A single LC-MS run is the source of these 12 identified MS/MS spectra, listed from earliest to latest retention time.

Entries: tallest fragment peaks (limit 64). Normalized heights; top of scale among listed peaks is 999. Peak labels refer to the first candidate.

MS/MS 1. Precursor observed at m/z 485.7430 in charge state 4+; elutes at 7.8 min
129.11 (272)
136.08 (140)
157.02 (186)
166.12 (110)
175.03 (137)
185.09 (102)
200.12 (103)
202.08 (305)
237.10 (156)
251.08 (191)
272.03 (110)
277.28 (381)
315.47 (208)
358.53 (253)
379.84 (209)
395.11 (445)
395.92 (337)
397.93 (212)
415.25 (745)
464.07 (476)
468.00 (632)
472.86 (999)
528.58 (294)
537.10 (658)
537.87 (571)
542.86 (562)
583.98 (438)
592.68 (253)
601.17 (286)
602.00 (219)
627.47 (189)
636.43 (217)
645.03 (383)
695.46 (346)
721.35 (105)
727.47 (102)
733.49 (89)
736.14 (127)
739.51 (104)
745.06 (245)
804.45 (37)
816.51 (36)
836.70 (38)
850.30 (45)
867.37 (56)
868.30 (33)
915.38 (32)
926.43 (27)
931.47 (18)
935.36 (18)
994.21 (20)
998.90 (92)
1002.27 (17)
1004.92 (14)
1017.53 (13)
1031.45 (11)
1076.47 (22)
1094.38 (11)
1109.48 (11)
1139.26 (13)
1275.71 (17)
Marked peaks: y1 +R at 175.03, y2 +P at 272.03, y6^2+ at 379.84, y7^2+ +A at 415.25, y8^2+ +D at 472.86, y9^2+ +E at 537.10, y9^3+ at 358.53, y10^2+ +Q at 601.17, y11^2+ +S at 645.03, y12^2+ +T at 695.46, y12^3+ at 464.07, y13^2+ +V at 745.06, y14^3+ +H at 542.86, b2 +SN at 202.08, b7 at 739.51, b8 +Q at 867.37, b12^2+ at 627.47, y1-H2O at 157.02, y8-H2O at 926.43, y13-H2O^2+ at 736.14, y14-H2O^2+ at 804.45, b2-NH3 at 185.09, b7-H2O at 721.35, b8-NH3 at 850.30, b8 13C at 868.30
Candidate: SNLHVTSQEDAACRRPR (prob. 0.99)

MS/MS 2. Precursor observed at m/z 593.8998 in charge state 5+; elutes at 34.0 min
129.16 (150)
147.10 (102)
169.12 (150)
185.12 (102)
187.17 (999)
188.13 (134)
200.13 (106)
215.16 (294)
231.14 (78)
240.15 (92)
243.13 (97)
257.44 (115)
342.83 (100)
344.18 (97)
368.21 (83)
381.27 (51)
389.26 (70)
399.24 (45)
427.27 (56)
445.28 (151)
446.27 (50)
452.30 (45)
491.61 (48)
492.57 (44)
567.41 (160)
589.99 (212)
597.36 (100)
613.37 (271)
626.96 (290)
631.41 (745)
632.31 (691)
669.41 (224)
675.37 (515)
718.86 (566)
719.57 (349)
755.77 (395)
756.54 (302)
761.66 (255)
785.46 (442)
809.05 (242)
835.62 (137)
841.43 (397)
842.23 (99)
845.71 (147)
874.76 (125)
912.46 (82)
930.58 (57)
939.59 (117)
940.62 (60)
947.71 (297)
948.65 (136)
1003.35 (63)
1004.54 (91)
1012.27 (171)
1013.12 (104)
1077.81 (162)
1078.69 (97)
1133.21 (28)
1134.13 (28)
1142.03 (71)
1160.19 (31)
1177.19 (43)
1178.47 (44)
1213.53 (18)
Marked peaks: y1 +K at 147.10, y3 +NK at 389.26, y5 +AH at 597.36, y7 +WE at 912.46, y9 +HE at 1178.47, y9^2+ at 589.99, y13^2+ at 845.71, y15^2+ +GF at 947.71, y16^2+ +E at 1012.27, y16^3+ at 675.37, y17^2+ +M at 1077.81, y17^3+ at 718.86, y18^2+ +Q at 1142.03, y18^3+ at 761.66, y19^2+ +A at 1177.19, y19^3+ at 785.46, y20^3+ +A at 809.05, y21^3+ +P at 841.43, b2 +TL at 215.16, b3 +E at 344.18, b4 +T at 445.28, b6 +PA at 613.37, b7^2+ +A at 342.83, y1-H2O at 129.16, b4-H2O at 427.27, a2 at 187.17, b4 13C at 446.27
Candidate: TLETPAAQMEGFLNRKHEWEAHNKK (prob. 0.99)

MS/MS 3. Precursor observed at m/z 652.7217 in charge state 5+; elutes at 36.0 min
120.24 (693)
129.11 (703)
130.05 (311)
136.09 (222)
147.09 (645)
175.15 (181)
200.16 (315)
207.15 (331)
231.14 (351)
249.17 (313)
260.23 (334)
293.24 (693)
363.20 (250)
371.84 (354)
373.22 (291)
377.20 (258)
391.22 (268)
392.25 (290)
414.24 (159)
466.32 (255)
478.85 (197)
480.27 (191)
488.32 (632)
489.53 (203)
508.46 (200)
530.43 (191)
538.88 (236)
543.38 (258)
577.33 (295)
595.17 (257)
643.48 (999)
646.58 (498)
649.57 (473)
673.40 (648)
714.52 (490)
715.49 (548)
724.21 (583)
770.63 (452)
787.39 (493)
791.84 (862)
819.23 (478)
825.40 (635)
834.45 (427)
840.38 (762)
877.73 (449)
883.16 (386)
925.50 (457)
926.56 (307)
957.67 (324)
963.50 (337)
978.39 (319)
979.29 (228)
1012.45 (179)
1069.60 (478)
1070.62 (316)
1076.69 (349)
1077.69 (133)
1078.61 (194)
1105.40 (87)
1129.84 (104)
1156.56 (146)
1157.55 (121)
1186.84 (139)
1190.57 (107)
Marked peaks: y1 +K at 147.09, y2 +I at 260.23, y3 +L at 373.22, y4 +D at 488.32, y6 +GQ at 673.40, y7 +N at 787.39, y17^2+ at 978.39, y22^3+ at 840.38, y23^3+ +E at 883.16, b4 at 466.32, b6^2+ +FE at 371.84, b9 +TDF at 1105.40, b20^2+ at 1186.84, y1-H2O at 129.11, b3-H2O at 377.20, b18^3+ or b6-H2O at 724.21, b21^3+ or b7-H2O at 825.40, F immonium at 120.24
Candidate: KHEAFETDFTVHKDRVNDVCTNGQDLIK (prob. 0.90)

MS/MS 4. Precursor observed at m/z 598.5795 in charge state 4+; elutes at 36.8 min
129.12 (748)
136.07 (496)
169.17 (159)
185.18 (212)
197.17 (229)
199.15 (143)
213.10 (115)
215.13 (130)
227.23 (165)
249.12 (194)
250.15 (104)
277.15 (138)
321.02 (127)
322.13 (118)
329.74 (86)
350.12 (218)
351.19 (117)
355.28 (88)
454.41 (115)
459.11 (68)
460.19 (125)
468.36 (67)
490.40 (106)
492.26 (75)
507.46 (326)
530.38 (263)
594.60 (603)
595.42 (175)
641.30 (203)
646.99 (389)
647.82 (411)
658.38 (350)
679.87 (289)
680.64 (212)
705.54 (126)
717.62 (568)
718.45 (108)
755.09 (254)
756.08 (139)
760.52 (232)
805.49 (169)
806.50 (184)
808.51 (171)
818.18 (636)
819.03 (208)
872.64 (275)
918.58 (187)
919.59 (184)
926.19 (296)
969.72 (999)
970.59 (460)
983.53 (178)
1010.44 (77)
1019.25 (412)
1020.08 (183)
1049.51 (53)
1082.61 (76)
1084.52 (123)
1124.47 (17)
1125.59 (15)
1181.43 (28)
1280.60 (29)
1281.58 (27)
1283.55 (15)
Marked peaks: y4 at 530.38, y5 +Q at 658.38, y5^2+ at 329.74, y13^2+ at 760.52, y13^3+ at 507.46, y16^2+ +SED at 926.19, y17^2+ +S at 969.72, y17^3+ at 646.99, y18^2+ +V at 1019.25, y18^3+ at 679.87, y19^3+ +L at 717.62, b3 +KLL at 355.28, b4 +V at 454.41, b8 at 872.64, y1-H2O at 129.12, y14^2+ or b15^2+ at 818.18, Y immonium at 136.07
Candidate: KLLVSSEDYGRDLTGVQNLRK (prob. 0.90)

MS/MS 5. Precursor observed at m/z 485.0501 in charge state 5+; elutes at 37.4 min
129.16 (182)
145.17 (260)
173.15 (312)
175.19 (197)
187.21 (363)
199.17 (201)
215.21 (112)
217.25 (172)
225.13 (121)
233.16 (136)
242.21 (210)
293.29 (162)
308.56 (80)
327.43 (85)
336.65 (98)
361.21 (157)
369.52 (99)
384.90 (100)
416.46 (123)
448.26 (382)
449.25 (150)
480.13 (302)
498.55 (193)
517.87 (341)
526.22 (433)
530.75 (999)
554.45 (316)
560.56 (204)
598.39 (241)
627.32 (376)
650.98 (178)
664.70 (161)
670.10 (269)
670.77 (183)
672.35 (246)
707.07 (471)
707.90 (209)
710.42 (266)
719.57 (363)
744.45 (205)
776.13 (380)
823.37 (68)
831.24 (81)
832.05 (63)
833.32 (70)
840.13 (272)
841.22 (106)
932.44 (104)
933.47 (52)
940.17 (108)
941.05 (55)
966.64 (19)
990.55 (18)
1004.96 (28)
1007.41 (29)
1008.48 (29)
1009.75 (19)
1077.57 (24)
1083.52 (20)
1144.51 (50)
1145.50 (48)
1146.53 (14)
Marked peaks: y1 +R at 175.19, y3 +GE at 361.21, y4 +S at 448.26, y5^2+ +H at 293.29, y6 +S at 672.35, y6^2+ at 336.65, y8 +FI at 932.44, y10 +PD at 1144.51, y11^2+ +R at 650.98, y12^2+ +H at 719.57, y12^3+ at 480.13, y13^2+ +L at 776.13, y13^3+ at 517.87, y14^2+ +Q at 840.13, y14^3+ at 560.56, y15^3+ +L at 598.39, y16^2+ +S at 940.17, y16^3+ at 627.32, y17^2+ +E at 1004.96, y17^3+ at 670.10, b2 +AT at 173.15, y12-H2O^2+ at 710.42, b5-NH3 at 526.22, a2 at 145.17, y4 13C at 449.25, y8 13C at 933.47
Candidate: ATLQESLQLHRPDFISHSGER (prob. 0.99)

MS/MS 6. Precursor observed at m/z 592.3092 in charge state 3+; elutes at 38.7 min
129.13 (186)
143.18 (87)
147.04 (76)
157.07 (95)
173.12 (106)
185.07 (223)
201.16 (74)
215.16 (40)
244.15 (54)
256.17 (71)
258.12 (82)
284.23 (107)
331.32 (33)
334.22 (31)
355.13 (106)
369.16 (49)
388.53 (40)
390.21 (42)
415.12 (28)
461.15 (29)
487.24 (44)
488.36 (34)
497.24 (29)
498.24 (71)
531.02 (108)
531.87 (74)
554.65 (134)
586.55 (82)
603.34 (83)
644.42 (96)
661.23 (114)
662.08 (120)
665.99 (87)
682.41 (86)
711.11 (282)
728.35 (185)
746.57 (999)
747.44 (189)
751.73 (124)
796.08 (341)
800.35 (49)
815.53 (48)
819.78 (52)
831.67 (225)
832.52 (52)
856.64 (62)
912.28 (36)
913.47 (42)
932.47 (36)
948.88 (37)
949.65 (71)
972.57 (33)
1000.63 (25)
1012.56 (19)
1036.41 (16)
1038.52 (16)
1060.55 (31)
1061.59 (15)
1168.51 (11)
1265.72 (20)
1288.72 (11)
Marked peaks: y1 +K at 147.04, y6^2+ at 369.16, y11^2+ at 661.23, y12^2+ +V at 711.11, y13^2+ +A at 746.57, y14^2+ +V at 796.08, y14^3+ at 531.02, y15^2+ +A at 831.67, b2 +(ac)-AA at 185.07, b3 +V at 284.23, b4 +A at 355.13, b10 at 1038.52, y1-H2O at 129.13, y3-NH3 at 390.21, a2 at 157.07, a3 at 256.17, a6 at 497.24, precursor-H2O^3+ at 586.55
Candidate: (ac)-AAVAVAVREESRSEMK (prob. 0.99)

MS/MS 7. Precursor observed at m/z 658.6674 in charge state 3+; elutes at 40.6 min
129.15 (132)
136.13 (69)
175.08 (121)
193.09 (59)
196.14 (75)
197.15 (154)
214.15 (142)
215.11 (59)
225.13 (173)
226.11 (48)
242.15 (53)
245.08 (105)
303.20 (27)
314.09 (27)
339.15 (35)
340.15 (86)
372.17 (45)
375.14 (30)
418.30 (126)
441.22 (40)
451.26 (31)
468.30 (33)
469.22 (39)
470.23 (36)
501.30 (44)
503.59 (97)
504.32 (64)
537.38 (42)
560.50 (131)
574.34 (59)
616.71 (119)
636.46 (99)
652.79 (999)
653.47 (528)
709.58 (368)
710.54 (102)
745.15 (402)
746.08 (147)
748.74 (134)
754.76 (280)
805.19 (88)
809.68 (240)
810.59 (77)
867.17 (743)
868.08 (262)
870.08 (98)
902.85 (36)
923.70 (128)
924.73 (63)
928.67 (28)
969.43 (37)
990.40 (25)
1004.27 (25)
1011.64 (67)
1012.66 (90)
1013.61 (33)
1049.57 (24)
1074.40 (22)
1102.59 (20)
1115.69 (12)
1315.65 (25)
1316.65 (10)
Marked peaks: y1 +R at 175.08, y4 +TAA at 418.30, y7^2+ +ESD at 375.14, y9^2+ +RT at 503.59, y10^2+ +L at 560.50, y11^2+ +L at 616.71, y13^2+ +NA at 709.58, y14^2+ +A at 745.15, y15^2+ +E at 809.68, y16^2+ +D at 867.17, y17^2+ +L at 923.70, b2 +QL at 242.15, b2-NH3 at 225.13, b3-H2O at 339.15, b3-NH3 at 340.15, b4-H2O at 468.30, b4-NH3 at 469.22, a2 at 214.15
Candidate: QLDEANALLRTESDTAAR (prob. 0.99)

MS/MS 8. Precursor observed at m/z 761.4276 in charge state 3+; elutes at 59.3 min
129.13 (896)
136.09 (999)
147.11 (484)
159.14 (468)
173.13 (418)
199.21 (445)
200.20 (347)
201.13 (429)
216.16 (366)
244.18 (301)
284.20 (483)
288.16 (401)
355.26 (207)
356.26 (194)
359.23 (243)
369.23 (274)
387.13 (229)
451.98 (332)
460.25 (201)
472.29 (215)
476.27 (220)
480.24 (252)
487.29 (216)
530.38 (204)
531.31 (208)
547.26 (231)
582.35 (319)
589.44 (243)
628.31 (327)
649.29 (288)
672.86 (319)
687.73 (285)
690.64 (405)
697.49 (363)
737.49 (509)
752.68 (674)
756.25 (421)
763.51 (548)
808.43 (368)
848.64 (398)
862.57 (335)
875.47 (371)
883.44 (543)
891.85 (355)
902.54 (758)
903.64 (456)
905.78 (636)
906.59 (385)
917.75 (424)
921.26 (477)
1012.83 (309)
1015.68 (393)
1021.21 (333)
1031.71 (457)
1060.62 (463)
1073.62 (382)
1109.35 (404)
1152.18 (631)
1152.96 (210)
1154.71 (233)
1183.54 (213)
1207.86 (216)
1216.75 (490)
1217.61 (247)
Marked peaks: y1 +K at 147.11, y3 +VL at 359.23, y4 +I at 472.29, y8 at 902.54, y8^2+ at 451.98, y9 +E at 1031.71, y16^2+ at 891.85, b4 at 387.13, b6 +LK at 628.31, b9^2+ +KPP at 476.27, b16^2+ at 848.64, b17^2+ +D at 905.78, y1-H2O at 129.13, b4-H2O at 369.23, y8 13C at 903.64
Candidate: GSELLKKPPTSLEPSMDIVLK (prob. 0.99)

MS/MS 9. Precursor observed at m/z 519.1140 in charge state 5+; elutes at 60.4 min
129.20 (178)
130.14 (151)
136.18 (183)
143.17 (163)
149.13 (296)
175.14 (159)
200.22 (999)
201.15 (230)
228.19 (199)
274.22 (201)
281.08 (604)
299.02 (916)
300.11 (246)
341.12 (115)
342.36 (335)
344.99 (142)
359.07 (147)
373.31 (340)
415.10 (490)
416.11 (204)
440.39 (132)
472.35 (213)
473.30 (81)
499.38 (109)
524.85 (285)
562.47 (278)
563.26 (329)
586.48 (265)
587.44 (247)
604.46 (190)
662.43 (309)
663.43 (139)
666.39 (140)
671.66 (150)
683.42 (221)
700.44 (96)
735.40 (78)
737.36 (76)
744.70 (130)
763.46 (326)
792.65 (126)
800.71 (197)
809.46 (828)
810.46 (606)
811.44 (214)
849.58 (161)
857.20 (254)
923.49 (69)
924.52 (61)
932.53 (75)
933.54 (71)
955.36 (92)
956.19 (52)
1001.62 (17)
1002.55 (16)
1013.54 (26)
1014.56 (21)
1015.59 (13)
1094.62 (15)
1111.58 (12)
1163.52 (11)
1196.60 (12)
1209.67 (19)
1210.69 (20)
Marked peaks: y1 +R at 175.14, y2 +V at 274.22, y3 +V at 373.31, y4 +V at 472.35, y5 +N at 586.48, y6 +P at 683.42, y6^2+ at 342.36, b6 at 700.44, b7^2+ +E at 415.10, b14^2+ at 800.71, b15^2+ +L at 857.20, b17^2+ +PV at 955.36, y6-NH3 at 666.39, a1 at 129.20, a2 at 228.19, b4 or y8^2+ at 440.39, y4 13C at 473.30
Candidate: RVAIFIEKTKDGQILPVPNVVVR (prob. 0.99)

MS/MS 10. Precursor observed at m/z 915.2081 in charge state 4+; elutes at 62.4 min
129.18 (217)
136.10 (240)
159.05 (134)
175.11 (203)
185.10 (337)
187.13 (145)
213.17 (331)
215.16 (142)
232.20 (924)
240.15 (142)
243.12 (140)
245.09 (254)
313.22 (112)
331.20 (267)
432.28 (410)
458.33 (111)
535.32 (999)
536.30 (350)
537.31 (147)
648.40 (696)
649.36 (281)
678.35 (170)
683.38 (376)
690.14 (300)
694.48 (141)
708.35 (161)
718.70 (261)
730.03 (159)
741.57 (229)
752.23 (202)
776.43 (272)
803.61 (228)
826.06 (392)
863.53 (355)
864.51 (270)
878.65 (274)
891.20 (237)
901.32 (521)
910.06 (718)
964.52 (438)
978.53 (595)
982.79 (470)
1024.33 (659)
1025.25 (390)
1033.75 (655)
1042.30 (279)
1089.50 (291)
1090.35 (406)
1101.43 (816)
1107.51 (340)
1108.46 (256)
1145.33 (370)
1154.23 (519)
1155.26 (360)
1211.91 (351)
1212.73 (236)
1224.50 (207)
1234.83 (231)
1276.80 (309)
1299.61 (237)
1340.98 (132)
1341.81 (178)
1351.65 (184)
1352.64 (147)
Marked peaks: y1 +R at 175.11, y2 +G at 232.20, y3 +V at 331.20, y4 +T at 432.28, y5 +C at 535.32, y6 +I at 648.40, y7 +Q at 776.43, y8 +S at 863.53, y9 +D at 978.53, y10 +E at 1107.51, y12 +DE at 1351.65, y23^2+ at 1299.61, y30^3+ at 1101.43, b2 +VL at 213.17, b5 +SGT at 458.33, b7 +IH at 708.35, b10 +AGQ at 964.52, b14^2+ at 694.48, b18^2+ at 901.32, b19^2+ +Y at 982.79, b22^2+ +TLE at 1154.23, b23^2+ +D at 1211.91, b25^2+ +EE at 1340.98, y2-NH3 at 215.16, y3-H2O at 313.22, b22-H2O^2+ at 1145.33, a2 at 185.10, y10-H2O or b21^2+ at 1089.50, Y immonium at 136.10, y5 13C at 536.30, y6 13C at 649.36, y10 13C at 1108.46, y12 13C at 1352.64
Candidate: VLSGTIHAGQPVKVLGENYTLEDEEDSQICTVGR (prob. 0.99)

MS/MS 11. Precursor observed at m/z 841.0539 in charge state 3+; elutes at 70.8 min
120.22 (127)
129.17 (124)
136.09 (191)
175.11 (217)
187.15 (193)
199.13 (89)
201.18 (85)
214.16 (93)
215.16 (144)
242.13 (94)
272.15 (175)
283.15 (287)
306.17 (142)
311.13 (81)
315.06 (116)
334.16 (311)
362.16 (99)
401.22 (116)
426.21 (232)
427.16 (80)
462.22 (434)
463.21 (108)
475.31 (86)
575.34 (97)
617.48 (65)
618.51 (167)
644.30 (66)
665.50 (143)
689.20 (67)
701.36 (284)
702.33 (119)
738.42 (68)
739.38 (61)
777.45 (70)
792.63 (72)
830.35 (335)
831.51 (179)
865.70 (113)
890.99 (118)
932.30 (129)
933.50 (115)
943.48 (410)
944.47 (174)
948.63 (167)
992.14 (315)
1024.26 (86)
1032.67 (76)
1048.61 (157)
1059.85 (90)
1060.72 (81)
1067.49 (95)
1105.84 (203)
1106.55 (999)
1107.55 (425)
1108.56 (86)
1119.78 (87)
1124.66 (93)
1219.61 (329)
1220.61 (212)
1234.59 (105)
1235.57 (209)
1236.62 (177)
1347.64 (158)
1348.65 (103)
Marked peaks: y3 +SQK at 362.16, y4 +L at 475.31, y8 at 932.30, y12^2+ at 689.20, y16^2+ at 890.99, y17^2+ +D at 948.63, y18^2+ +S at 992.14, y19^2+ +L at 1048.61, y20^2+ +D at 1105.84, b2 +FY at 311.13, b3 +D at 426.21, b8 at 943.48, b18^2+ at 1024.26, a2 at 283.15, F immonium at 120.22, Y immonium at 136.09, b3 13C at 427.16, b8 13C at 944.47
Candidate: FYDLSDSDSDLSDEESKILSQK (prob. 0.90)

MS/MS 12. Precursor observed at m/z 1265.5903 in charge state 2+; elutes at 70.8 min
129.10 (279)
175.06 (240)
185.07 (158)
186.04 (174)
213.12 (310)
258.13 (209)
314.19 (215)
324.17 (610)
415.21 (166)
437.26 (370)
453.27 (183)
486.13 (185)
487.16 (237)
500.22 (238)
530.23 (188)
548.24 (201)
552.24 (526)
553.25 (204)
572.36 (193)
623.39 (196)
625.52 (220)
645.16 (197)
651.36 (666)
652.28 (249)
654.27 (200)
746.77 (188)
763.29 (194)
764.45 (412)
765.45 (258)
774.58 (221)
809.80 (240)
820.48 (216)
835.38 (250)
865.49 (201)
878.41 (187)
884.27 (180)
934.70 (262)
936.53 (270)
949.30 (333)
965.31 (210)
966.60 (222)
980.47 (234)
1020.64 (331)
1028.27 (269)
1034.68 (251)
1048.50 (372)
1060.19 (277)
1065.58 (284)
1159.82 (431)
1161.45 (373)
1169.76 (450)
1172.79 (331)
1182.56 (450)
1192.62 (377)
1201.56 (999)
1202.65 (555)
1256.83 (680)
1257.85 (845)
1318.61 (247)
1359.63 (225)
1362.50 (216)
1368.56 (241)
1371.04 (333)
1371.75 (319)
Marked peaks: y2 +HG at 213.12, y3 +T at 314.19, y4 +T at 415.21, y5 +D at 530.23, y6 +D at 645.16, y21^2+ at 1172.79, b3 +VSH at 324.17, b4 +I at 437.26, b5 +D at 552.24, b6 +V at 651.36, b7 +I at 764.45, b8 +T at 865.49, b9 +A at 936.53, b10 +E at 1065.58, b21^2+ at 1159.82, a6 at 623.39, precursor-H2O^2+ at 1256.83, b5 13C at 553.25, b6 13C at 652.28, b7 13C at 765.45
Candidate: VSHIDVITAEMAKDFVEDDTTHG (prob. 0.99)

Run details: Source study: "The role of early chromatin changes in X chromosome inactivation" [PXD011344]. Species: Mus musculus. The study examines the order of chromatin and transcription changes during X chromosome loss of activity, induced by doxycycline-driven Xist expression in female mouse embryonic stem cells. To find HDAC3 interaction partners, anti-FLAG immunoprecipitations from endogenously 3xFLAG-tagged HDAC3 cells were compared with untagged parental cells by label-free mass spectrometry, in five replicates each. Conditions of this sample: strain: TX1072 female embryonic stem cell line or derived clone; material: embryonic stem cell nuclear extract; extract: anti-FLAG immunoprecipitation, on-bead digest. Enzyme used for proteolysis: trypsin. Spectra were acquired by HCD fragmentation; the instrument was Orbitrap Fusion. MS2 resolution: low (0.5 m/z tolerance).